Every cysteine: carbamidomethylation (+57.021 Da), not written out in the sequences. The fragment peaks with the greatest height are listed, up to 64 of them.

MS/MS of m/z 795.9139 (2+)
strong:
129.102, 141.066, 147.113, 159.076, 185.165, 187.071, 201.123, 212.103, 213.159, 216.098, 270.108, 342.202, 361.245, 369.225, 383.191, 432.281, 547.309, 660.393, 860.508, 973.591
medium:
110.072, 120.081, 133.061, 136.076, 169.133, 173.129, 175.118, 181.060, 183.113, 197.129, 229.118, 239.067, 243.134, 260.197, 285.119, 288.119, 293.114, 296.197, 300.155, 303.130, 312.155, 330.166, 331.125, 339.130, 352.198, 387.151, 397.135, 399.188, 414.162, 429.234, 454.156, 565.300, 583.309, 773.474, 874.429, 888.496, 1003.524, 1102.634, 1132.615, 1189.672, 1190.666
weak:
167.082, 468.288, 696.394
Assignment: GETNSEISIIDATLK
Conf.: very high
Competing matches: none found
Mods: none; Elemental formula: C67H115N17O27; Theoretical neutral mass: 1589.8148 Da; Error: -1.0 ppm; Matched intensity: 48%; Cleavages seen: 13 of 14; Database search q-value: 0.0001; Source protein: Exosome complex component RRP45 (RRP45, Q05636); Species: Saccharomyces cerevisiae; Observed mass: 1589.813 Da
What each peak is: y1+ at 147.113; y2+ at 260.197; y3+ at 361.245; y4+ at 432.281; y5+ at 547.309; y6+ at 660.393; y7+ at 773.474; y8+ at 860.508; y9+ at 973.591; y10+ at 1102.634; y11+ at 1189.672; b2+ at 187.071; b3+ at 288.119; y1-H2O+ at 129.102; b3-H2O+ at 270.108; a2+ at 159.076; internal TNS-H2O at 285.119; internal IDA at 300.155; internal TNS at 303.130; internal SEI-H2O at 312.155; internal SEI at 330.166; internal NSE at 331.125; internal IID at 342.202; internal SIID at 429.234; y11+ 13C at 1190.666

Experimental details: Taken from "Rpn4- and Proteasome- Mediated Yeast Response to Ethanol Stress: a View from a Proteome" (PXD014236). Source organism: Saccharomyces cerevisiae. Sample conditions: medium: YPD. The protease here was trypsin. What were the spectra measured on? Q Exactive HF.